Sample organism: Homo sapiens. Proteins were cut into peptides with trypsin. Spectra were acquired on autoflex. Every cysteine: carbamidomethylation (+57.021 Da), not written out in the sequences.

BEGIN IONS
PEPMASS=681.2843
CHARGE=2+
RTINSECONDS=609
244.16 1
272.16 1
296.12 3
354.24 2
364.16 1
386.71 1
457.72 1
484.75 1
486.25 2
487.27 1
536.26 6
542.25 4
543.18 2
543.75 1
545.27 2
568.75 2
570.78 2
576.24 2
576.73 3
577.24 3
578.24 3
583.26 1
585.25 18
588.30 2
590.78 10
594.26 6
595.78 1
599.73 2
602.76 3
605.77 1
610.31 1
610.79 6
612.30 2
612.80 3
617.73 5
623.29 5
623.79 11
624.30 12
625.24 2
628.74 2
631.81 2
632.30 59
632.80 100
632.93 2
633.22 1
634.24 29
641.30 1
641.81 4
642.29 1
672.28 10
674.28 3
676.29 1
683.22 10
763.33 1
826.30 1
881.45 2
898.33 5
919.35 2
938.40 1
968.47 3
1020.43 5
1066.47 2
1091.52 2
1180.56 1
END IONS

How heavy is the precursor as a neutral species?
The m/z less the proton mass (1.00728), all multiplied by 2, is 1360.554 Da.

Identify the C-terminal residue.
Lysine (K).

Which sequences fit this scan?
1. T[Phospho]PDSGHVSQEPK [99%]

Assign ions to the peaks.
296.12 b3-H3PO4
484.75 y9 2+
542.25 y10 2+
577.24 b6-H3PO4
588.30 y5
590.78 y11 2+
599.73 b11-NH3 2+
632.30 prec-H3PO4 2+
672.28 prec-H2O 2+
676.29 b7-H3PO4
763.33 b8-H3PO4
881.45 y8
968.47 y9
1020.43 b10-H3PO4
1066.47 y10-NH3
1180.56 y11

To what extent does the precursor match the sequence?
The theoretical value, m/z 681.2903, yields a relative error of -8.8 ppm.

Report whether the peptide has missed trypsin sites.
Zero missed sites.

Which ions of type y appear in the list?
y5, y8, y9, y10 and y11.

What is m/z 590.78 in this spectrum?
Ion y11 2+ is the peak at m/z 590.78: the last 11 residues (PDSGHVSQEPK), charge 2+.